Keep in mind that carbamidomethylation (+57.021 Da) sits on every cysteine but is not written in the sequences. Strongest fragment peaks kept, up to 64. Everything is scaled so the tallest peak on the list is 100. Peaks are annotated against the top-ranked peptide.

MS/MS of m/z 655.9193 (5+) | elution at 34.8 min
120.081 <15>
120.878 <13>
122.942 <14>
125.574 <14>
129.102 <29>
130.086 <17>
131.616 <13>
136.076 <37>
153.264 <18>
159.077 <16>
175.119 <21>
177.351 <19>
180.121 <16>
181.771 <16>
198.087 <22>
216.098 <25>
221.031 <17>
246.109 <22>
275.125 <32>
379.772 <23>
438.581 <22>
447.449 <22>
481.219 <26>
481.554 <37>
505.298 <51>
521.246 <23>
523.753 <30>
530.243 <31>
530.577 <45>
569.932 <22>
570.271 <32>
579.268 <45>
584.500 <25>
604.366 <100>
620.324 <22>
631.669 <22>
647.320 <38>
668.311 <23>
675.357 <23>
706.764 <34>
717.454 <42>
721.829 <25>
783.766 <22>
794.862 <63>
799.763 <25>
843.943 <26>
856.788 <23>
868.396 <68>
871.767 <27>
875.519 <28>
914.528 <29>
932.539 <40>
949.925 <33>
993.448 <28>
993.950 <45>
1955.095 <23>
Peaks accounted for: Imm-F = 120.081 | y1-H2O = 129.102 | y1-NH3 = 130.086 | Imm-Y = 136.076 | int. TG = 159.077 | int. SQ-H2O = 198.087 | int. SQ = 216.098 | int. SSA = 246.109 | b2 = 275.125 | b12+++ = 481.219 | b12+++ M+1 = 481.554 | y5 = 505.298 | b9++ = 523.753 | b13+++ = 530.243 | b13+++ M+1 = 530.577 | b14+++ = 579.268 | y6 = 604.366 | y7 = 717.454 | b13++ = 794.862 | b14++ = 868.396 | y9 = 875.519 | y10-H2O = 914.528 | y10 = 932.539 | b15++ = 949.925 | b16++ = 993.448 | b16++ M+1 = 993.950
Match: HHTQAKEVDEHEFFYSQETGGTIVSSALK
Confidence: highly likely
PTMs: none
Monoisotopic mass: 3274.5531 Da
Cleavages seen: 12 of 28
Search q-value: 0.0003
Source protein: UPF0229 protein YeaH (yeaH, Q8XDT8)
Observed mass: 3274.560 Da

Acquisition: The sample under study is from Escherichia coli. Experimental condition: material: Fanconi anaemia monoubiquitin ligase complex; extract: SCX fractionation; fraction: SCX 25 to 28. The digest was prepared with trypsin. The instrument was Q Exactive.